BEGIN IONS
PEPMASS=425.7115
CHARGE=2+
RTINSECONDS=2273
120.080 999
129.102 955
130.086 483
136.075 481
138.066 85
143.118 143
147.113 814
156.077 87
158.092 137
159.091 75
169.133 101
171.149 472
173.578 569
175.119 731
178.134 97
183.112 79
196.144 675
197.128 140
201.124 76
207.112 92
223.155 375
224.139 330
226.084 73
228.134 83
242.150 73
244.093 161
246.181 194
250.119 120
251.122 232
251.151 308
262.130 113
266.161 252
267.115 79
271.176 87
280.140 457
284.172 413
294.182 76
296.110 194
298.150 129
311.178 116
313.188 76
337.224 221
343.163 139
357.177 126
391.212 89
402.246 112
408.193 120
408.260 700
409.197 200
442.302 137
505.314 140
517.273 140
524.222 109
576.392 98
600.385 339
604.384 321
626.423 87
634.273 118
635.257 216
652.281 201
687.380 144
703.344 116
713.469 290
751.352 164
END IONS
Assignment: VVQDLC[+45.9877]K (confidence 0.99)
Formula: C35H63N9O11S2
Precursor error: -0.5 ppm
Explained intensity: 25%
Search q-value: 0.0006
Neutral mass: 849.408 Da
Fragment annotation:
147.113 → y1 +K
296.110 → y2 +C[+45.9877]
409.197 → y3 +L
524.222 → y4 +D
652.281 → y5 +Q
751.352 → y6 +V
129.102 → y1-H2O
130.086 → y1-NH3
634.273 → y5-H2O
635.257 → y5-NH3
171.149 → a2

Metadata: The sample comes from Mus musculus. Digested with trypsin. Mass spectrometer Orbitrap Fusion ETD, fragmentation HCD.